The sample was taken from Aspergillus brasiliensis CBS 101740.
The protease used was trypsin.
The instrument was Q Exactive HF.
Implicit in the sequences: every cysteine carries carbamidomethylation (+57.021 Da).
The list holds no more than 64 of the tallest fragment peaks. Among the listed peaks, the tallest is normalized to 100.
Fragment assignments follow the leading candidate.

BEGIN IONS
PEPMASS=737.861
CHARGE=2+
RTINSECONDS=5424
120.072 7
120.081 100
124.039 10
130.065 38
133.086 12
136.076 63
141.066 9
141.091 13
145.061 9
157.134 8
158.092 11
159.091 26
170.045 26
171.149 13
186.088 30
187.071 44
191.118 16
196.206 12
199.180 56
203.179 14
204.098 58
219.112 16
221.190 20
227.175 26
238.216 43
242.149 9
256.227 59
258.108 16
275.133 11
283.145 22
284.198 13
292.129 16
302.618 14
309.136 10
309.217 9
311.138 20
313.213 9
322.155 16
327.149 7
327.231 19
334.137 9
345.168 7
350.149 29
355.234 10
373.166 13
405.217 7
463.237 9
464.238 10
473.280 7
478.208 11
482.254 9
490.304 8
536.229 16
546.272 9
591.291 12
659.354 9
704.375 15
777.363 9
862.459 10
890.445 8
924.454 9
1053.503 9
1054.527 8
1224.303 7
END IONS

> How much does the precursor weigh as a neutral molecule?
1473.707 Da, i.e. (m/z − 1.00728) × 2.

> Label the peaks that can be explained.
120.081 -> Imm-F | 136.076 -> Imm-Y | 159.091 -> Imm-W | 186.088 -> y2-H2O | 187.071 -> y2-NH3 | 199.180 -> a2 | 204.098 -> y2 | 227.175 -> b2 | 242.149 -> internal-LGA | 258.108 -> y3-NH3 | 275.133 -> y3 | 284.198 -> b3 | 292.129 -> internal-GAY | 355.234 -> b4 | 478.208 -> internal-GAYW | 536.229 -> internal-YWW | 704.375 -> b6 | 862.459 -> a7 | 890.445 -> b7 | 1053.503 -> b8

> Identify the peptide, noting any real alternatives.
LLGAYWWYFANA
ID confidence: 0.99

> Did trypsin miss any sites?
Count: 0.

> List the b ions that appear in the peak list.
b2, b3, b4, b6, b7 and b8.